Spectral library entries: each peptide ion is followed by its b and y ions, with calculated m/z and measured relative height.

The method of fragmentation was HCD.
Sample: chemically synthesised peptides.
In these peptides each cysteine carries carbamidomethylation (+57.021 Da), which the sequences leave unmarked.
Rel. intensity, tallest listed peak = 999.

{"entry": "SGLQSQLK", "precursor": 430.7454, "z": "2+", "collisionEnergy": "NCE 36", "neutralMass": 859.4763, "peak_list": [
  {"mz": 145.061, "intensity": 300, "ann": "b(2)"},
  {"mz": 147.113, "intensity": 549, "ann": "y(1)"},
  {"mz": 258.145, "intensity": 180, "ann": "b(3)"},
  {"mz": 260.197, "intensity": 659, "ann": "y(2)"},
  {"mz": 386.203, "intensity": 80, "ann": "b(4)"},
  {"mz": 388.255, "intensity": 140, "ann": "y(3)"},
  {"mz": 473.235, "intensity": 30, "ann": "b(5)"},
  {"mz": 475.287, "intensity": 999, "ann": "y(4)"},
  {"mz": 603.346, "intensity": 589, "ann": "y(5)"},
  {"mz": 716.430, "intensity": 120, "ann": "y(6)"},
  {"mz": 773.452, "intensity": 130, "ann": "y(7)"}
]}

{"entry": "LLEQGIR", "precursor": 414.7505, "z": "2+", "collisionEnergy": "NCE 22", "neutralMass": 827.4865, "peak_list": [
  {"mz": 175.119, "intensity": 30, "ann": "y(1)"},
  {"mz": 227.175, "intensity": 300, "ann": "b(2)"},
  {"mz": 301.666, "intensity": 30, "ann": "y(5)(2+)"},
  {"mz": 345.224, "intensity": 90, "ann": "y(3)"},
  {"mz": 356.218, "intensity": 40, "ann": "b(3)"},
  {"mz": 358.208, "intensity": 60, "ann": "y(6)(2+)"},
  {"mz": 473.283, "intensity": 180, "ann": "y(4)"},
  {"mz": 602.326, "intensity": 999, "ann": "y(5)"},
  {"mz": 715.410, "intensity": 210, "ann": "y(6)"}
]}

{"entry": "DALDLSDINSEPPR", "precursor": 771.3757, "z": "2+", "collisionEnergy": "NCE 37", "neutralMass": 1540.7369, "peak_list": [
  {"mz": 175.119, "intensity": 220, "ann": "y(1)"},
  {"mz": 187.071, "intensity": 450, "ann": "b(2)"},
  {"mz": 272.172, "intensity": 70, "ann": "y(2)"},
  {"mz": 300.155, "intensity": 220, "ann": "b(3)"},
  {"mz": 369.224, "intensity": 999, "ann": "y(3)"},
  {"mz": 415.182, "intensity": 300, "ann": "b(4)"},
  {"mz": 498.267, "intensity": 60, "ann": "y(4)"},
  {"mz": 528.266, "intensity": 40, "ann": "b(5)"},
  {"mz": 585.299, "intensity": 110, "ann": "y(5)"},
  {"mz": 615.298, "intensity": 20, "ann": "b(6)"},
  {"mz": 699.342, "intensity": 270, "ann": "y(6)"},
  {"mz": 730.325, "intensity": 20, "ann": "b(7)"},
  {"mz": 812.426, "intensity": 390, "ann": "y(7)"},
  {"mz": 927.453, "intensity": 240, "ann": "y(8)"},
  {"mz": 1014.485, "intensity": 599, "ann": "y(9)"},
  {"mz": 1127.569, "intensity": 250, "ann": "y(10)"},
  {"mz": 1242.596, "intensity": 280, "ann": "y(11)"},
  {"mz": 1355.680, "intensity": 20, "ann": "y(12)"}
]}

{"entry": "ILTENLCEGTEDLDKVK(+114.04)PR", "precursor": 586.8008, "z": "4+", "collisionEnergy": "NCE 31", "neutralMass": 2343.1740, "peak_list": [
  {"mz": 175.119, "intensity": 40, "ann": "y(1)"},
  {"mz": 227.175, "intensity": 200, "ann": "b(2)"},
  {"mz": 272.172, "intensity": 170, "ann": "y(2)"},
  {"mz": 328.223, "intensity": 30, "ann": "b(3)"},
  {"mz": 371.240, "intensity": 50, "ann": "y(5)(2+)"},
  {"mz": 428.754, "intensity": 40, "ann": "y(6)(2+)"},
  {"mz": 438.905, "intensity": 30, "ann": "y(10)(3+)"},
  {"mz": 457.266, "intensity": 40, "ann": "b(4)"},
  {"mz": 485.296, "intensity": 80, "ann": "y(7)(2+)"},
  {"mz": 514.310, "intensity": 190, "ann": "y(3)"},
  {"mz": 542.809, "intensity": 150, "ann": "y(8)(2+)"},
  {"mz": 554.270, "intensity": 170, "ann": "y(13)(3+)"},
  {"mz": 571.309, "intensity": 310, "ann": "b(5)"},
  {"mz": 591.965, "intensity": 30, "ann": "y(14)(3+)"},
  {"mz": 607.330, "intensity": 160, "ann": "y(9)(2+)"},
  {"mz": 613.378, "intensity": 130, "ann": "y(4)"},
  {"mz": 657.854, "intensity": 180, "ann": "y(10)(2+)"},
  {"mz": 684.393, "intensity": 120, "ann": "b(6)"},
  {"mz": 686.365, "intensity": 999, "ann": "y(11)(2+)"},
  {"mz": 741.473, "intensity": 110, "ann": "y(5)"},
  {"mz": 744.371, "intensity": 30, "ann": "y(18)(3+)"},
  {"mz": 750.886, "intensity": 909, "ann": "y(12)(2+)"},
  {"mz": 830.902, "intensity": 440, "ann": "y(13)(2+)"},
  {"mz": 844.423, "intensity": 30, "ann": "b(7)"},
  {"mz": 856.500, "intensity": 120, "ann": "y(6)"},
  {"mz": 887.444, "intensity": 60, "ann": "y(14)(2+)"},
  {"mz": 944.465, "intensity": 100, "ann": "y(15)(2+)"},
  {"mz": 969.584, "intensity": 30, "ann": "y(7)"}
]}

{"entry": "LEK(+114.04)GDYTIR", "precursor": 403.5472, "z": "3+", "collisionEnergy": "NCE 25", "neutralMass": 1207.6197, "peak_list": [
  {"mz": 175.119, "intensity": 160, "ann": "y(1)"},
  {"mz": 195.129, "intensity": 70, "ann": "y(3)(2+)"},
  {"mz": 243.134, "intensity": 250, "ann": "b(2)"},
  {"mz": 276.661, "intensity": 90, "ann": "y(4)(2+)"},
  {"mz": 288.203, "intensity": 470, "ann": "y(2)"},
  {"mz": 329.164, "intensity": 50, "ann": "b(5)(2+)"},
  {"mz": 389.251, "intensity": 999, "ann": "y(3)"},
  {"mz": 410.695, "intensity": 10, "ann": "b(6)(2+)"},
  {"mz": 483.754, "intensity": 360, "ann": "y(7)(2+)"},
  {"mz": 485.272, "intensity": 50, "ann": "b(3)"},
  {"mz": 542.293, "intensity": 20, "ann": "b(4)"},
  {"mz": 552.314, "intensity": 390, "ann": "y(4)"},
  {"mz": 657.320, "intensity": 110, "ann": "b(5)"},
  {"mz": 667.341, "intensity": 80, "ann": "y(5)"},
  {"mz": 724.362, "intensity": 260, "ann": "y(6)"},
  {"mz": 820.384, "intensity": 40, "ann": "b(6)"}
]}

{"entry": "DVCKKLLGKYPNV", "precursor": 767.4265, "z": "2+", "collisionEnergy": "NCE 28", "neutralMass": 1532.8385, "peak_list": [
  {"mz": 215.103, "intensity": 50, "ann": "b(2)"},
  {"mz": 232.129, "intensity": 120, "ann": "y(2)"},
  {"mz": 329.182, "intensity": 999, "ann": "y(3)"},
  {"mz": 375.133, "intensity": 130, "ann": "b(3)"},
  {"mz": 492.245, "intensity": 290, "ann": "y(4)"},
  {"mz": 503.228, "intensity": 20, "ann": "b(4)"},
  {"mz": 521.807, "intensity": 20, "ann": "b(9)(2+)"},
  {"mz": 580.364, "intensity": 50, "ann": "y(10)(2+)"},
  {"mz": 603.339, "intensity": 110, "ann": "b(10)(2+)"},
  {"mz": 620.340, "intensity": 40, "ann": "y(5)"},
  {"mz": 631.323, "intensity": 120, "ann": "b(5)"},
  {"mz": 651.866, "intensity": 160, "ann": "b(11)(2+)"},
  {"mz": 660.379, "intensity": 210, "ann": "y(11)(2+)"},
  {"mz": 677.362, "intensity": 250, "ann": "y(6)"},
  {"mz": 708.887, "intensity": 200, "ann": "b(12)(2+)"},
  {"mz": 709.913, "intensity": 150, "ann": "y(12)(2+)"},
  {"mz": 744.407, "intensity": 210, "ann": "b(6)"},
  {"mz": 790.446, "intensity": 140, "ann": "y(7)"},
  {"mz": 857.491, "intensity": 230, "ann": "b(7)"},
  {"mz": 903.530, "intensity": 130, "ann": "y(8)"},
  {"mz": 914.513, "intensity": 60, "ann": "b(8)"},
  {"mz": 1031.625, "intensity": 140, "ann": "y(9)"},
  {"mz": 1042.608, "intensity": 140, "ann": "b(9)"},
  {"mz": 1159.720, "intensity": 40, "ann": "y(10)"},
  {"mz": 1205.671, "intensity": 320, "ann": "b(10)"},
  {"mz": 1319.750, "intensity": 10, "ann": "y(11)"}
]}

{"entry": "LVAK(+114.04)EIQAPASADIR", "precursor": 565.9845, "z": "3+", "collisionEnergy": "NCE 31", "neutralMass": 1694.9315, "peak_list": [
  {"mz": 175.119, "intensity": 50, "ann": "y(1)"},
  {"mz": 213.160, "intensity": 280, "ann": "b(2)"},
  {"mz": 284.197, "intensity": 40, "ann": "b(3)"},
  {"mz": 288.203, "intensity": 629, "ann": "y(2)"},
  {"mz": 365.198, "intensity": 589, "ann": "y(7)(2+)"},
  {"mz": 384.734, "intensity": 30, "ann": "b(6)(2+)"},
  {"mz": 400.717, "intensity": 40, "ann": "y(8)(2+)"},
  {"mz": 403.230, "intensity": 40, "ann": "y(3)"},
  {"mz": 448.764, "intensity": 20, "ann": "b(7)(2+)"},
  {"mz": 474.267, "intensity": 40, "ann": "y(4)"},
  {"mz": 484.282, "intensity": 20, "ann": "b(8)(2+)"},
  {"mz": 526.335, "intensity": 20, "ann": "b(4)"},
  {"mz": 561.299, "intensity": 280, "ann": "y(5)"},
  {"mz": 632.336, "intensity": 260, "ann": "y(6)"},
  {"mz": 655.377, "intensity": 70, "ann": "b(5)"},
  {"mz": 706.878, "intensity": 20, "ann": "y(12)(2+)"},
  {"mz": 729.389, "intensity": 999, "ann": "y(7)"},
  {"mz": 742.397, "intensity": 80, "ann": "y(13)(2+)"},
  {"mz": 768.461, "intensity": 60, "ann": "b(6)"},
  {"mz": 791.931, "intensity": 10, "ann": "y(14)(2+)"},
  {"mz": 800.426, "intensity": 260, "ann": "y(8)"},
  {"mz": 896.520, "intensity": 30, "ann": "b(7)"},
  {"mz": 928.485, "intensity": 90, "ann": "y(9)"},
  {"mz": 967.557, "intensity": 60, "ann": "b(8)"},
  {"mz": 1041.569, "intensity": 40, "ann": "y(10)"},
  {"mz": 1170.611, "intensity": 40, "ann": "y(11)"}
]}

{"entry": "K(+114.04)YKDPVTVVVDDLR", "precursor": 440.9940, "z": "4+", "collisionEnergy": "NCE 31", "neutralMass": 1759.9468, "peak_list": [
  {"mz": 136.074, "intensity": 40, "ann": "Imm-Y"},
  {"mz": 175.119, "intensity": 200, "ann": "y(1)"},
  {"mz": 288.203, "intensity": 999, "ann": "y(2)"},
  {"mz": 309.166, "intensity": 50, "ann": "y(5)(2+)"},
  {"mz": 373.695, "intensity": 70, "ann": "b(5)(2+)"},
  {"mz": 403.230, "intensity": 320, "ann": "y(3)"},
  {"mz": 406.208, "intensity": 50, "ann": "b(2)"},
  {"mz": 423.229, "intensity": 80, "ann": "b(6)(2+)"},
  {"mz": 458.759, "intensity": 60, "ann": "y(8)(2+)"},
  {"mz": 473.753, "intensity": 270, "ann": "b(7)(2+)"},
  {"mz": 518.257, "intensity": 799, "ann": "y(4)"},
  {"mz": 523.287, "intensity": 150, "ann": "b(8)(2+)"},
  {"mz": 617.325, "intensity": 809, "ann": "y(5)"},
  {"mz": 649.330, "intensity": 130, "ann": "b(4)"},
  {"mz": 716.394, "intensity": 310, "ann": "y(6)"},
  {"mz": 746.383, "intensity": 40, "ann": "b(5)"},
  {"mz": 815.462, "intensity": 30, "ann": "y(7)"},
  {"mz": 845.452, "intensity": 150, "ann": "b(6)"},
  {"mz": 946.499, "intensity": 210, "ann": "b(7)"},
  {"mz": 1045.568, "intensity": 120, "ann": "b(8)"}
]}

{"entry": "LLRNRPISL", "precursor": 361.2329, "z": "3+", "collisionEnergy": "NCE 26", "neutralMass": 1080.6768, "peak_list": [
  {"mz": 132.102, "intensity": 180, "ann": "y(1)"},
  {"mz": 219.134, "intensity": 90, "ann": "y(2)"},
  {"mz": 327.214, "intensity": 60, "ann": "b(5)(2+)"},
  {"mz": 375.740, "intensity": 60, "ann": "b(6)(2+)"},
  {"mz": 428.262, "intensity": 60, "ann": "y(7)(2+)"},
  {"mz": 432.282, "intensity": 390, "ann": "b(7)(2+)"},
  {"mz": 475.798, "intensity": 999, "ann": "b(8)(2+)"},
  {"mz": 484.804, "intensity": 160, "ann": "y(8)(2+)"}
]}

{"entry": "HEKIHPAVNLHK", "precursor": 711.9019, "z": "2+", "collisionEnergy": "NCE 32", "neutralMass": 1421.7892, "peak_list": [
  {"mz": 147.113, "intensity": 140, "ann": "y(1)"},
  {"mz": 267.109, "intensity": 829, "ann": "b(2)"},
  {"mz": 284.172, "intensity": 470, "ann": "y(2)"},
  {"mz": 395.204, "intensity": 220, "ann": "b(3)"},
  {"mz": 397.256, "intensity": 80, "ann": "y(3)"},
  {"mz": 508.288, "intensity": 340, "ann": "b(4)"},
  {"mz": 511.299, "intensity": 180, "ann": "y(4)"},
  {"mz": 514.804, "intensity": 60, "ann": "y(9)(2+)"},
  {"mz": 570.320, "intensity": 180, "ann": "b(10)(2+)"},
  {"mz": 578.851, "intensity": 120, "ann": "y(10)(2+)"},
  {"mz": 610.367, "intensity": 110, "ann": "y(5)"},
  {"mz": 638.849, "intensity": 300, "ann": "b(11)(2+)"},
  {"mz": 643.372, "intensity": 150, "ann": "y(11)(2+)"},
  {"mz": 645.347, "intensity": 480, "ann": "b(5)"},
  {"mz": 681.404, "intensity": 60, "ann": "y(6)"},
  {"mz": 778.457, "intensity": 999, "ann": "y(7)"},
  {"mz": 912.505, "intensity": 100, "ann": "b(8)"},
  {"mz": 915.516, "intensity": 460, "ann": "y(8)"},
  {"mz": 1026.548, "intensity": 110, "ann": "b(9)"},
  {"mz": 1028.600, "intensity": 310, "ann": "y(9)"},
  {"mz": 1139.632, "intensity": 410, "ann": "b(10)"},
  {"mz": 1156.695, "intensity": 380, "ann": "y(10)"},
  {"mz": 1285.738, "intensity": 130, "ann": "y(11)"}
]}

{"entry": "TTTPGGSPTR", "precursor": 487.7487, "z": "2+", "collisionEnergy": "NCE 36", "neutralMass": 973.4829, "peak_list": [
  {"mz": 175.119, "intensity": 60, "ann": "y(1)"},
  {"mz": 203.103, "intensity": 70, "ann": "b(2)"},
  {"mz": 336.177, "intensity": 659, "ann": "y(7)(2+)"},
  {"mz": 373.219, "intensity": 60, "ann": "y(3)"},
  {"mz": 386.701, "intensity": 30, "ann": "y(8)(2+)"},
  {"mz": 460.251, "intensity": 60, "ann": "y(4)"},
  {"mz": 517.273, "intensity": 150, "ann": "y(5)"},
  {"mz": 574.294, "intensity": 599, "ann": "y(6)"},
  {"mz": 671.347, "intensity": 999, "ann": "y(7)"},
  {"mz": 772.395, "intensity": 130, "ann": "y(8)"}
]}

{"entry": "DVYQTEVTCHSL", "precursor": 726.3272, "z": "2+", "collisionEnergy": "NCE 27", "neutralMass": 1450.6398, "peak_list": [
  {"mz": 132.102, "intensity": 80, "ann": "y(1)"},
  {"mz": 215.103, "intensity": 350, "ann": "b(2)"},
  {"mz": 356.193, "intensity": 220, "ann": "y(3)"},
  {"mz": 378.166, "intensity": 170, "ann": "b(3)"},
  {"mz": 506.225, "intensity": 100, "ann": "b(4)"},
  {"mz": 516.224, "intensity": 180, "ann": "y(4)"},
  {"mz": 537.748, "intensity": 70, "ann": "y(9)(2+)"},
  {"mz": 607.272, "intensity": 130, "ann": "b(5)"},
  {"mz": 617.271, "intensity": 519, "ann": "y(5)"},
  {"mz": 619.280, "intensity": 280, "ann": "y(10)(2+)"},
  {"mz": 716.340, "intensity": 340, "ann": "y(6)"},
  {"mz": 736.315, "intensity": 60, "ann": "b(6)"},
  {"mz": 845.382, "intensity": 350, "ann": "y(7)"},
  {"mz": 946.430, "intensity": 999, "ann": "y(8)"},
  {"mz": 1074.488, "intensity": 210, "ann": "y(9)"},
  {"mz": 1237.552, "intensity": 150, "ann": "y(10)"}
]}

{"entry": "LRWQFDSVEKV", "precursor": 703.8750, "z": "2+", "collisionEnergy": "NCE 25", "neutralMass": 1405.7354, "peak_list": [
  {"mz": 118.086, "intensity": 20, "ann": "y(1)"},
  {"mz": 246.181, "intensity": 430, "ann": "y(2)"},
  {"mz": 270.192, "intensity": 60, "ann": "b(2)"},
  {"mz": 375.224, "intensity": 170, "ann": "y(3)"},
  {"mz": 467.233, "intensity": 50, "ann": "b(7)(2+)"},
  {"mz": 474.292, "intensity": 20, "ann": "y(4)"},
  {"mz": 561.324, "intensity": 250, "ann": "y(5)"},
  {"mz": 581.288, "intensity": 40, "ann": "b(9)(2+)"},
  {"mz": 584.330, "intensity": 80, "ann": "b(4)"},
  {"mz": 645.336, "intensity": 110, "ann": "b(10)(2+)"},
  {"mz": 647.333, "intensity": 20, "ann": "y(10)(2+)"},
  {"mz": 676.351, "intensity": 50, "ann": "y(6)"},
  {"mz": 731.399, "intensity": 80, "ann": "b(5)"},
  {"mz": 823.420, "intensity": 20, "ann": "y(7)"},
  {"mz": 846.426, "intensity": 360, "ann": "b(6)"},
  {"mz": 933.458, "intensity": 140, "ann": "b(7)"},
  {"mz": 1032.526, "intensity": 480, "ann": "b(8)"},
  {"mz": 1137.557, "intensity": 40, "ann": "y(9)"},
  {"mz": 1161.569, "intensity": 999, "ann": "b(9)"}
]}